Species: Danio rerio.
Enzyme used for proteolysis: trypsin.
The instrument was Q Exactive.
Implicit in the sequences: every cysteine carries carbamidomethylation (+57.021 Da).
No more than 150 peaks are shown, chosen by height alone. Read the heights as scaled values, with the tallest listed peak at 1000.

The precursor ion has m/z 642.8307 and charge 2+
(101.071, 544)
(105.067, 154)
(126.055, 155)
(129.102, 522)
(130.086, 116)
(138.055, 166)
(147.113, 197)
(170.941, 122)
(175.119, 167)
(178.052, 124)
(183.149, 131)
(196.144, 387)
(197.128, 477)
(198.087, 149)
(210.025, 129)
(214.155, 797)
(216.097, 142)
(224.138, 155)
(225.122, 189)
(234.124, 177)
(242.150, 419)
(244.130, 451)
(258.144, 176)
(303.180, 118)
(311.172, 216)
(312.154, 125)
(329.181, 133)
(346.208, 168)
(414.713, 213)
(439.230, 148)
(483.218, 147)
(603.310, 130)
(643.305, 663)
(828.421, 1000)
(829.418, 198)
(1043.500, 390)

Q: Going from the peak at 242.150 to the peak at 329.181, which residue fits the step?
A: Gap: 87.031 | Match: serine (S) | Residue mass: 87.032

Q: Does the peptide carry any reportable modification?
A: No modification to report.

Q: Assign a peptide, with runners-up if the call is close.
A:
  QLSQPQQEAQK (99%)

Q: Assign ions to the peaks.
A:
  147.113 y1 +K
  346.208 y3 +AQ
  603.310 y5 +QE
  828.421 y7 +PQ
  414.713 y7^2+
  242.150 b2 +QL
  329.181 b3 +S
  129.102 y1-18
  130.086 y1-17
  258.144 y2-17
  224.138 b2-18
  225.122 b2-17
  311.172 b3-18
  312.154 b3-17
  439.230 b4-18
  101.071 a1
  214.155 a2
  198.087 int. SQ-18
  216.097 int. SQ
  483.218 int. PQQE
  829.418 y7 13C

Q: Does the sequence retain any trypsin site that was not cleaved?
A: No site was missed.

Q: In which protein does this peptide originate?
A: AP-2 complex subunit alpha (ap2a1, A0AB32TP30), residues 884 to 894.

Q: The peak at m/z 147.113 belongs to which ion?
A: m/z 147.113 is assigned as y1, that is, the last residue (K), charge 1+.